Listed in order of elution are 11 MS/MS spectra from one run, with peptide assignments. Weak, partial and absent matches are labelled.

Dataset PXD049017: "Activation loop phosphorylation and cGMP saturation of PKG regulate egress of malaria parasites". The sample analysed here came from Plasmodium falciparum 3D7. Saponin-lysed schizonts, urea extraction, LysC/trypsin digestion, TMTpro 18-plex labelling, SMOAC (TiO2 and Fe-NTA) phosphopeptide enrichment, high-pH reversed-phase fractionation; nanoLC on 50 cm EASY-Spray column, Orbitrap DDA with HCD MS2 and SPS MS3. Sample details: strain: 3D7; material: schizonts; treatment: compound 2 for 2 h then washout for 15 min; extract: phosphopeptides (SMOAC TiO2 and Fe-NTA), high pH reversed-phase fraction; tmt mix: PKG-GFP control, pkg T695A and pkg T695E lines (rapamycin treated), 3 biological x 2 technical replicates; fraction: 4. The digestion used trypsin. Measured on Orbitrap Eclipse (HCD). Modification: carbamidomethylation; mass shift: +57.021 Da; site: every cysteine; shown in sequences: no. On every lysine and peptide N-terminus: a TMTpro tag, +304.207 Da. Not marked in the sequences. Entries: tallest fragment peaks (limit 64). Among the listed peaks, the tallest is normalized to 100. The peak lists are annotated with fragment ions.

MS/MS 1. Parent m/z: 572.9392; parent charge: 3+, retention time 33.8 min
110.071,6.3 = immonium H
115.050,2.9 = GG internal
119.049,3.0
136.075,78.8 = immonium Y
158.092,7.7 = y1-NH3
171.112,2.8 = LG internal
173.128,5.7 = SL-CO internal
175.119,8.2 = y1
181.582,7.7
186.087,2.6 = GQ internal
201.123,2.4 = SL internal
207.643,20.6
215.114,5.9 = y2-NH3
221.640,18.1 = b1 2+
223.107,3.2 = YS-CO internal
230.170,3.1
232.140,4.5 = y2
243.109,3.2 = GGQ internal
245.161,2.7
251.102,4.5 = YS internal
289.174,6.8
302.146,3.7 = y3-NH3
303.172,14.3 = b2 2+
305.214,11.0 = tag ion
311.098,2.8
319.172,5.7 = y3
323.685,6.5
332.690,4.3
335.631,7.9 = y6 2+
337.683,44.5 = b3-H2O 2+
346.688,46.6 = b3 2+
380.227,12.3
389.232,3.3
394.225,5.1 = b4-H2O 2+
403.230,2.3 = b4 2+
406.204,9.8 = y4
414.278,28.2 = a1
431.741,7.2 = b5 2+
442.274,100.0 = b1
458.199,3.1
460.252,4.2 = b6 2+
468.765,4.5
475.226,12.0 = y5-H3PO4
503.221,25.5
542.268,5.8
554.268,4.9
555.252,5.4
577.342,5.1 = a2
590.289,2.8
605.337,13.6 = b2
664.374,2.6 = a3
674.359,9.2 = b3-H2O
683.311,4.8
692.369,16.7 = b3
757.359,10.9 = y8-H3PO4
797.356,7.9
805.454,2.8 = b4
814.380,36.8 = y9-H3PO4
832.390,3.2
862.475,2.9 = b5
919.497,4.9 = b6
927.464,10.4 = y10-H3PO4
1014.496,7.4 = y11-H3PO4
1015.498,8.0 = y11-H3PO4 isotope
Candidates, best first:
* HYSLGGQPS[Phospho]SSGR (confidence 95%)
Formula: C63[13C]7H111N20[15N]2O26P; Mass error: +0.3 ppm; Intensity explained: 81%; Bonds covered: 11 of 12; Species: Plasmodium falciparum; Residues whose order the peaks leave open: P8-S9

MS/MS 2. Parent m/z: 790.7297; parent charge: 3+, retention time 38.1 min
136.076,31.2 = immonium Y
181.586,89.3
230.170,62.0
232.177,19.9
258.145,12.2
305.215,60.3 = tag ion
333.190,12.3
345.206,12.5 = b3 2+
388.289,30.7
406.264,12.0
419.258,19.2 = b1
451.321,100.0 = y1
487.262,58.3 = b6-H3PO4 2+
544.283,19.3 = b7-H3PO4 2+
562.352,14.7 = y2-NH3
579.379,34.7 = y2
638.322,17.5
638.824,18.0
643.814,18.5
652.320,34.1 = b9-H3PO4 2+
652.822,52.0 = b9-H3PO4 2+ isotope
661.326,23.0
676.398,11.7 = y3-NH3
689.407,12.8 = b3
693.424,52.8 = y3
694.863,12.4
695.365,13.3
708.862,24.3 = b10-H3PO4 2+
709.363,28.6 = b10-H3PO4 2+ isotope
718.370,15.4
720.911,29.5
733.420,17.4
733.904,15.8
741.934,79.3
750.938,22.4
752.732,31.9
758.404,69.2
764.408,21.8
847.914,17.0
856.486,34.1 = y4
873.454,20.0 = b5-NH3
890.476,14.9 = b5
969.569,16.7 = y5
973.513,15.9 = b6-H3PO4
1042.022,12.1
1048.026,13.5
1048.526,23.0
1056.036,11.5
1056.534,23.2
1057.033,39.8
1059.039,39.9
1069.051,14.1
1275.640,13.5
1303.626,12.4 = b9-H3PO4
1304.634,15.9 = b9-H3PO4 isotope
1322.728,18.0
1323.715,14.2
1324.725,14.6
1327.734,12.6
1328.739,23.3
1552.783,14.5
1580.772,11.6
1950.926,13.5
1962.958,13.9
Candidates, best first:
* NNRSNT[Phospho]NSELYNQK (confidence 98%)
Formula: C83[13C]14H159N26[15N]4O36P; Mass error: +2.1 ppm; Intensity explained: 41%; Bonds covered: 8 of 13; Species: Plasmodium falciparum; Residues whose order the peaks leave open: N2-R3, S4-N5, T6-E9

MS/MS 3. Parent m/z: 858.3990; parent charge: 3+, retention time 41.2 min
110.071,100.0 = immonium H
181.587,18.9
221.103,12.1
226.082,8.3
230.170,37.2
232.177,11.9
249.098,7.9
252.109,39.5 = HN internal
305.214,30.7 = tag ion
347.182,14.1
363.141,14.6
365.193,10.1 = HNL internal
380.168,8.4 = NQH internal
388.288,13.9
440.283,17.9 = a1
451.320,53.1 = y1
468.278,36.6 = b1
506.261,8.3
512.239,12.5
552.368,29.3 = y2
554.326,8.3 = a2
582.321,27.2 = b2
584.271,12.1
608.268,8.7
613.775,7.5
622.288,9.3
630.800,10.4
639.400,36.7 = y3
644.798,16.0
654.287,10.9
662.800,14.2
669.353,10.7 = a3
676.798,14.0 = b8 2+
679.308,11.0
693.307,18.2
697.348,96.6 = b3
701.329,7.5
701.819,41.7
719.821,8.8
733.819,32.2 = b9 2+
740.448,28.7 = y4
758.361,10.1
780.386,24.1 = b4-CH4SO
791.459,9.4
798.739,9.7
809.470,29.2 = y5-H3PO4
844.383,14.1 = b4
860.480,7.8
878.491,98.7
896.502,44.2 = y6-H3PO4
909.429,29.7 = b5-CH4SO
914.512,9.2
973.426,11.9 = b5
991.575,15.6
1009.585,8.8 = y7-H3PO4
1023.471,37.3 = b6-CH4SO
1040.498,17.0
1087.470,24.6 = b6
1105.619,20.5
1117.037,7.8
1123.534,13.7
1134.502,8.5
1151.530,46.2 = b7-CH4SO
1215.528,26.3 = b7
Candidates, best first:
* YNDM[Oxidation]ENQHNLSS[Phospho]TSTK (confidence 90%)
* YNDM[Oxidation]ENQHNLS[Phospho]STSTK (confidence 10%)
Same sequence; the site is what is uncertain.
Formula: C91[13C]14H168N25[15N]4O41PS; Mass error: -0.4 ppm; Intensity explained: 61%; Bonds covered: 13 of 15; Species: Plasmodium falciparum; Residues whose order the peaks leave open: L10-S12

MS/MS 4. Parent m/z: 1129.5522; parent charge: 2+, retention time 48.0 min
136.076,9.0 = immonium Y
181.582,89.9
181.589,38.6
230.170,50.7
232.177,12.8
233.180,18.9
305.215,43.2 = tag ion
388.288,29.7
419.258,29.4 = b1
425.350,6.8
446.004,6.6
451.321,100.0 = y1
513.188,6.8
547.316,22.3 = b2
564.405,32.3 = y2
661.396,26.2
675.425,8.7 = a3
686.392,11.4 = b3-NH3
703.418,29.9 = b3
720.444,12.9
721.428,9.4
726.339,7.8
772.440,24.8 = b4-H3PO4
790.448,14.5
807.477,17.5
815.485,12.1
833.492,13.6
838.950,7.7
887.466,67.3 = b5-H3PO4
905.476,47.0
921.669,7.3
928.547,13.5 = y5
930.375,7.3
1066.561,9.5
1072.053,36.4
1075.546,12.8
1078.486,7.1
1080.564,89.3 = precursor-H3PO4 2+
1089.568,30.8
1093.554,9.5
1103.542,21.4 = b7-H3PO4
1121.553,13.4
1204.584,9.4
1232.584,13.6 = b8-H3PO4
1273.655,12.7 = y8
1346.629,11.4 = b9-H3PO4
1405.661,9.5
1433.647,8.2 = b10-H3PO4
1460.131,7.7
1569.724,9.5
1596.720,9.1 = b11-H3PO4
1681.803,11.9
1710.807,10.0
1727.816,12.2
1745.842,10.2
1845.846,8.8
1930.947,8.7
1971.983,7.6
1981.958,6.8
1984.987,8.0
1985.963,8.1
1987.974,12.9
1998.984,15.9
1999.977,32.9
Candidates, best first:
* NQRS[Phospho]DSEENSYLK (confidence 55%)
* NQRSDS[Phospho]EENSYLK (confidence 40%)
Same sequence; the site is what is uncertain.
Species: Plasmodium falciparum

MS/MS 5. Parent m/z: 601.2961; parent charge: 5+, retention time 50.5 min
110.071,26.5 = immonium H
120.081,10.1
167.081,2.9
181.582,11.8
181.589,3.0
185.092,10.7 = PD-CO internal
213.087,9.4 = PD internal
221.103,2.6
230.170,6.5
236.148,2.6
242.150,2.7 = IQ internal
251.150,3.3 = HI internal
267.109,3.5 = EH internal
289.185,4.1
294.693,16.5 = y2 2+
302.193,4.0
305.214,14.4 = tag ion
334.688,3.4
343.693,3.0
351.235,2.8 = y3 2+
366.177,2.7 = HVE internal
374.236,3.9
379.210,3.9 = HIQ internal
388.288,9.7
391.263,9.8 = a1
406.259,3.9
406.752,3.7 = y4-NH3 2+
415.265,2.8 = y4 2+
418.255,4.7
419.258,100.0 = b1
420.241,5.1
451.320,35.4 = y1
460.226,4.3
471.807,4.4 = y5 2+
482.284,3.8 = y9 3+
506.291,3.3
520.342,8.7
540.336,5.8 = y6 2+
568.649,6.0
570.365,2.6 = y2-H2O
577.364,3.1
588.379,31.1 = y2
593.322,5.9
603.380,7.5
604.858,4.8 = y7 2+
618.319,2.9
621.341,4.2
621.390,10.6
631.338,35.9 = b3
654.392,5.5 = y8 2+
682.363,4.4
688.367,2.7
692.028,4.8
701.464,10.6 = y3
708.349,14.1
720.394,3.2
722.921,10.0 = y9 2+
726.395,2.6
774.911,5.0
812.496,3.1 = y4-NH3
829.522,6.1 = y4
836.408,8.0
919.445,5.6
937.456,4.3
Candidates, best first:
* NPDIS[Phospho]NTS[Phospho]QHHVEHIQIHK (confidence 55%)
* NPDIS[Phospho]NT[Phospho]SQHHVEHIQIHK (confidence 30%)
* NPDISNT[Phospho]S[Phospho]QHHVEHIQIHK (confidence 15%)
Same sequence; the site is what is uncertain.
Species: Plasmodium falciparum

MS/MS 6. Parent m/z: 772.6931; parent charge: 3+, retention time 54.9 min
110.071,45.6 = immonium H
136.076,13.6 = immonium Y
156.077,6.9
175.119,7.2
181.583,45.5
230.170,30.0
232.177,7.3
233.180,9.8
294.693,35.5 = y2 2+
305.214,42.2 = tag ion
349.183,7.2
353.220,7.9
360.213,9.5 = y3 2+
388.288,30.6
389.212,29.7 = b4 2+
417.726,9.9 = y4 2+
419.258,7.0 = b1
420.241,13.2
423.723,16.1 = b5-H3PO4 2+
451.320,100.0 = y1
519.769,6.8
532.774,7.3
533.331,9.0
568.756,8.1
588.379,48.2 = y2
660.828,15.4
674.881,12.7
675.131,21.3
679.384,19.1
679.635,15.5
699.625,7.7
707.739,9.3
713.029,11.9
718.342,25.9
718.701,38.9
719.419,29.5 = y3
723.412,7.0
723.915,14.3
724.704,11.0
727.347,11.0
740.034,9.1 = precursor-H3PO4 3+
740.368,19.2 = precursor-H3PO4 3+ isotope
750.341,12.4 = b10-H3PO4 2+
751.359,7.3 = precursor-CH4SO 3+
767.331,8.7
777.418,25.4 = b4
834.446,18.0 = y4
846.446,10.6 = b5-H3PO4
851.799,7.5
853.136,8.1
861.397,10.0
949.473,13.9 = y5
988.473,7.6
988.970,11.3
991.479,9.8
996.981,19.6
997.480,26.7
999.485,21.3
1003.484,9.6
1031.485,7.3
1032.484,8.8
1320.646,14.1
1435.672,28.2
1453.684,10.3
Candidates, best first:
* NRSDS[Phospho]M[Oxidation]YLDDMHK (confidence 99%)
Formula: C81[13C]14H153N22[15N]4O34PS2; Mass error: +0.1 ppm; Intensity explained: 45%; Bonds covered: 7 of 12; Species: Plasmodium falciparum; Residues whose order the peaks leave open: R2-D4, S5-L8

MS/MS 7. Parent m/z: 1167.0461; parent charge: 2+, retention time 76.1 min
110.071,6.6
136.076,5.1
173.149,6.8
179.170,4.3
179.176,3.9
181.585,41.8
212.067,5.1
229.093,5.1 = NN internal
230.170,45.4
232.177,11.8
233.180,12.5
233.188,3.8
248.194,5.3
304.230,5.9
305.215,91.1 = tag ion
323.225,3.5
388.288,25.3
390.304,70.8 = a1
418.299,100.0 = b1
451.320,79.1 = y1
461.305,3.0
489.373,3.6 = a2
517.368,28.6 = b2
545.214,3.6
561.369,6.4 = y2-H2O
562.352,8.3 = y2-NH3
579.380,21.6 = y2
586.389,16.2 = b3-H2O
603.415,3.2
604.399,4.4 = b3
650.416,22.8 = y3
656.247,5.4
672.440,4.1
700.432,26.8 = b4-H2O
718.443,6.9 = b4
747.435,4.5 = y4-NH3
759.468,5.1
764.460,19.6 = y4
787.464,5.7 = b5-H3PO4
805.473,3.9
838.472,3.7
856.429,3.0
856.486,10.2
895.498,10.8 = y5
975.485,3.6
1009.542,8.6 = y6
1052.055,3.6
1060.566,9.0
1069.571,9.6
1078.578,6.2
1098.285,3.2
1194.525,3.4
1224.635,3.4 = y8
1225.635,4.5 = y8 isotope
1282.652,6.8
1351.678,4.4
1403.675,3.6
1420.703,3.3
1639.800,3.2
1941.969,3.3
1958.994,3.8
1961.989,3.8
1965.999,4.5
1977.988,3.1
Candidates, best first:
* IVSNS[Phospho]S[Phospho]GTNNMNAQK (confidence 85%)
* IVSNSS[Phospho]GT[Phospho]NNMNAQK (confidence 10%)
Same sequence; the site is what is uncertain.
Formula: C77[13C]14H157N23[15N]4O37P2S; Mass error: -0.2 ppm; Intensity explained: 64%; Bonds covered: 11 of 14; Species: Plasmodium falciparum; Residues whose order the peaks leave open: S5-G7, T8-N9

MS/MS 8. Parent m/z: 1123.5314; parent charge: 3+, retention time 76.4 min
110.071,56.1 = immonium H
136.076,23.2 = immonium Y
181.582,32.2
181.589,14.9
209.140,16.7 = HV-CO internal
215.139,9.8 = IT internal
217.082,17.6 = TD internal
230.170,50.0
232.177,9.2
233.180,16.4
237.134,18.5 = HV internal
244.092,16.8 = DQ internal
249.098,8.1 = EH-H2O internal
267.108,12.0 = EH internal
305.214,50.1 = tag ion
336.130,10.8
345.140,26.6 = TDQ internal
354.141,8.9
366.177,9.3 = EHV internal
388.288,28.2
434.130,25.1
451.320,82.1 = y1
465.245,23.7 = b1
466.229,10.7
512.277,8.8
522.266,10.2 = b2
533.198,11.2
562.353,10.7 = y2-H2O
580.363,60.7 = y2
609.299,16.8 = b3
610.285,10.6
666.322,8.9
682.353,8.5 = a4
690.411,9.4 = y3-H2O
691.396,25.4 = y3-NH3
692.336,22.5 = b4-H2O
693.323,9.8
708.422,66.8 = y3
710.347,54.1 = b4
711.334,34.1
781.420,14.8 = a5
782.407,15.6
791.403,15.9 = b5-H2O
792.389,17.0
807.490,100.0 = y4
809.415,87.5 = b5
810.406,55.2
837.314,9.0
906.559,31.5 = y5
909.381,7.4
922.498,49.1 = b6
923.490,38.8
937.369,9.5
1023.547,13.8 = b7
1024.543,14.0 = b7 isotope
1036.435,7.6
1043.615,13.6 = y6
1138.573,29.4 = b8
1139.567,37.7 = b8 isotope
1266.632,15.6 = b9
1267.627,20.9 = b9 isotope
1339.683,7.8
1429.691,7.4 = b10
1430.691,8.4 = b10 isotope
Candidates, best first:
* CGSTVITDQYVSGQDNS[Phospho]EHVVQEK (confidence 45%)
* CGSTVITDQYVS[Phospho]GQDNSEHVVQEK (confidence 45%)
Same sequence; the site is what is uncertain.
Species: Plasmodium falciparum

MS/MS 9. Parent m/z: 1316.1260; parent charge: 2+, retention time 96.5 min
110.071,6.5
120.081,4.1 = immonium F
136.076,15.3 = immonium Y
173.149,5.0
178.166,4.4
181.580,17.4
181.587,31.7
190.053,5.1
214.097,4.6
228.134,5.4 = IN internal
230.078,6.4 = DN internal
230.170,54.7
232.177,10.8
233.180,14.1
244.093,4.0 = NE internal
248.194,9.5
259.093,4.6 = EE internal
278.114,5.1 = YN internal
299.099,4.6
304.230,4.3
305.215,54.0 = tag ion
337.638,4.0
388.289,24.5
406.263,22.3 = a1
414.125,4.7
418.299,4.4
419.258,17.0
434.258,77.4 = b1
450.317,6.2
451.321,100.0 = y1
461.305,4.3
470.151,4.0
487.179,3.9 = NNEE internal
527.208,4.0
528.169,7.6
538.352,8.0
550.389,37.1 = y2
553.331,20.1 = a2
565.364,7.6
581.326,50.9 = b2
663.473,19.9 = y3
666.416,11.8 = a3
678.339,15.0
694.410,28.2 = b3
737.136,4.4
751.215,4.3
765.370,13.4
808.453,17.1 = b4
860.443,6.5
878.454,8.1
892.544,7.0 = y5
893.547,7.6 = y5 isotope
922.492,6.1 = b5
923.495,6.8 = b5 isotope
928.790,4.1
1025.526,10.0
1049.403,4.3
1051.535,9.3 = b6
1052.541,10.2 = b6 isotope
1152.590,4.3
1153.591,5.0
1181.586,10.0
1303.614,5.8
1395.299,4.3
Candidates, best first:
* EFINNEEYNS[Phospho]DNDIVK (confidence 70%)
* EFINNEEY[Phospho]NSDNDIVK (confidence 30%)
Same sequence; the site is what is uncertain.
Species: Plasmodium falciparum

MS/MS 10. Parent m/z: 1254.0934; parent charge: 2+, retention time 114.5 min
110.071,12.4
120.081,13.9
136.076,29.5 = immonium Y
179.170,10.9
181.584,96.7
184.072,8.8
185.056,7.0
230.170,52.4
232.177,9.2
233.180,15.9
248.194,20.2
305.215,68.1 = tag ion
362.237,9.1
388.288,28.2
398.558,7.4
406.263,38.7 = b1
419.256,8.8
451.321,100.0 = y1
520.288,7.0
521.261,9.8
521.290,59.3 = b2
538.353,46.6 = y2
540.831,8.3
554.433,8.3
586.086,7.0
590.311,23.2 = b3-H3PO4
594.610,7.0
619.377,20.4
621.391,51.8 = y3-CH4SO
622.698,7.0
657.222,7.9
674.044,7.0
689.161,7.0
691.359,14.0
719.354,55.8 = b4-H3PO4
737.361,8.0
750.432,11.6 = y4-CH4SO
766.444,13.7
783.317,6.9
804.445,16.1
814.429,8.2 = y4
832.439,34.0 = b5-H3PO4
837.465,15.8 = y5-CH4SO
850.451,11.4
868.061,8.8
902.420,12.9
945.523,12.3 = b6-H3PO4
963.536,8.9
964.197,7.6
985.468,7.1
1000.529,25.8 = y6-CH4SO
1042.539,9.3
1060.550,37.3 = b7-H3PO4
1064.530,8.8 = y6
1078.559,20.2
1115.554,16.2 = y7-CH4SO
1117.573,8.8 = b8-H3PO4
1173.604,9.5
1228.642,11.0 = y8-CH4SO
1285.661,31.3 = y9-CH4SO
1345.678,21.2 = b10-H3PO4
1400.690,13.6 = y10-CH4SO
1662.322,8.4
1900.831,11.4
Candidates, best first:
* TDS[Phospho]EILDGLDYSEM[Oxidation]SK (confidence 98%)
Formula: C91[13C]14H170N19[15N]4O42PS; Mass error: +1.6 ppm; Intensity explained: 56%; Bonds covered: 6 of 15; Species: Plasmodium falciparum; Residues whose order the peaks leave open: S3-D10, Y11-S12, E13-M14

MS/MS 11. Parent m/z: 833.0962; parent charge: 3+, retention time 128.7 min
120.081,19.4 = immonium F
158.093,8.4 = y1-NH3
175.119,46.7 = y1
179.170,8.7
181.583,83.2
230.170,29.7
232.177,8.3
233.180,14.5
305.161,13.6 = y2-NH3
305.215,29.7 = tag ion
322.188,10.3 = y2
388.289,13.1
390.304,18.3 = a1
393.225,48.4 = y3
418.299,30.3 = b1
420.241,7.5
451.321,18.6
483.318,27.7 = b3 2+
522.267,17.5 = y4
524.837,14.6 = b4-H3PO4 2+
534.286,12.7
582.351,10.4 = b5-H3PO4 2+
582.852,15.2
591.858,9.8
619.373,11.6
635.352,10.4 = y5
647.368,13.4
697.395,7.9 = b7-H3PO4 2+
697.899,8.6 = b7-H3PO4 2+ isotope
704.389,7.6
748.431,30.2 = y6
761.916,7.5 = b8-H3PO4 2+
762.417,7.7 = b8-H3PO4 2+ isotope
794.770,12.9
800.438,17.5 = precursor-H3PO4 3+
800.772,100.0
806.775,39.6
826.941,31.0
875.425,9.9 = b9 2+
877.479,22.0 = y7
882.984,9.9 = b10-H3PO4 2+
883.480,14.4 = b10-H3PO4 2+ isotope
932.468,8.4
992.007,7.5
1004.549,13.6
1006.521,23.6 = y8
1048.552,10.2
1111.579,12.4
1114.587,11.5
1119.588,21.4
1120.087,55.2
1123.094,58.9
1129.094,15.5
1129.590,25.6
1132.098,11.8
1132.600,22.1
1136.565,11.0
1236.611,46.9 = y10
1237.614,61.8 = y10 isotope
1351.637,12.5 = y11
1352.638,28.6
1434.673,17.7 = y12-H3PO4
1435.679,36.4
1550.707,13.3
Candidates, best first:
* LKDT[Phospho]DTEEELIEAFR (confidence 99%)
Formula: C94[13C]14H176N21[15N]4O39P; Mass error: +0.9 ppm; Intensity explained: 43%; Bonds covered: 12 of 14; Species: Plasmodium falciparum; Residues whose order the peaks leave open: K2-D3, T6-E7